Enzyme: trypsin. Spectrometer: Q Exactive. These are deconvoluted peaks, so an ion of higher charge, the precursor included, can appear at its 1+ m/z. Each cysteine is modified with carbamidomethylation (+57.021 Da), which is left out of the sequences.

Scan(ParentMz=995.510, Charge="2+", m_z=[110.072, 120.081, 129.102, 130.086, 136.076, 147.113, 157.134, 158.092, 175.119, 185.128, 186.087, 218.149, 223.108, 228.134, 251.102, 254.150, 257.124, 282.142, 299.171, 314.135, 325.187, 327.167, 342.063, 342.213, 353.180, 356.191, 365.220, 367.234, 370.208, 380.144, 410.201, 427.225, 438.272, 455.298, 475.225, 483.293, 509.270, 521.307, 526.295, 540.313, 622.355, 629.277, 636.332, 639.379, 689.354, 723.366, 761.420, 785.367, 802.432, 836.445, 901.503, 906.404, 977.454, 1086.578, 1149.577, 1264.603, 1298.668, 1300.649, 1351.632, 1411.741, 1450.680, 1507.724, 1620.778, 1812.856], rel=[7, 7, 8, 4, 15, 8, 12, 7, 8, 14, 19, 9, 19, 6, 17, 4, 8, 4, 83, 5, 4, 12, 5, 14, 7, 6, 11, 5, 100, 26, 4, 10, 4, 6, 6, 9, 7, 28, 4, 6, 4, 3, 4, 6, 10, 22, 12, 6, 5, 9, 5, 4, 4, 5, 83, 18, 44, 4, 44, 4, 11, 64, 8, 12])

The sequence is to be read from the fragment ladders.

Given a precursor m/z of 995.510 and a charge of 2+, the neutral mass equals 1989.005 Da.

Take water plus a proton (19.018) as the start and read the y series from the C-terminus:
y1 147.113: +128.095 = K
y2 218.149: +71.036 = A
y3 365.220: +147.071 = F
y? 521.307: +156.087 = possibly R, or G + V (order not shown)
y? 636.332: +115.025 = D
y? 723.366: +87.034 = S
y? 836.445: +113.079 = L/I
y? 1149.577: +313.132 = an open gap
y? 1264.603: +115.026 = D
y? 1351.632: +87.029 = S
y? 1507.724: +156.092 = possibly R, or G + V (order not shown)
How far from the last y ion to MH+? 482.29 = an open gap

The b series is read from the N-terminus and starts from a proton (1.007):
b2 185.128: +184.121 = possibly A + L/I (order not shown)
b3 299.171: +114.043 = N
b4 370.208: +71.037 = A
b5 483.293: +113.085 = L/I
b6 540.313: +57.020 = G
b7 639.379: +99.066 = V

Result: <gap 184.121>NALGVSD<gap 313.132>LSD<gap 156.087>FAK, incomplete where a mass is shown. Leu and Ile weigh the same, so both are written L.

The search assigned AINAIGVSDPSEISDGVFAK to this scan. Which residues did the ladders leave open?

AI accounts for the 184.121 gap (calc. 184.121).
PSE accounts for the 313.132 gap (calc. 313.127).
GV accounts for the 156.087 gap (calc. 156.090).
Calculated mass 1989.005 Da; observed 1989.005 Da.

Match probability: 99%
Interpreted peaks: Imm-F (120.081), y1-H2O (129.102), y1-NH3 (130.086), y1 (147.113), a2 (157.134), int NA-CO (158.092), b2 (185.128), int NA (186.087), y2 (218.149), int IN (228.134), b3-NH3 (282.142), b3 (299.171), int PSE (314.135), a4 (342.213), b4-NH3 (353.180), int NAIG (356.191), y3 (365.220), b4 (370.208), a5 (455.298), b5 (483.293), y5 (521.307), b6 (540.313), b7-NH3 (622.355), int PSEISD (629.277), y6 (636.332), b7 (639.379), y7 (723.366), y8 (836.445), y11 (1149.577), y12 (1264.603), y13 (1351.632), y15 (1507.724)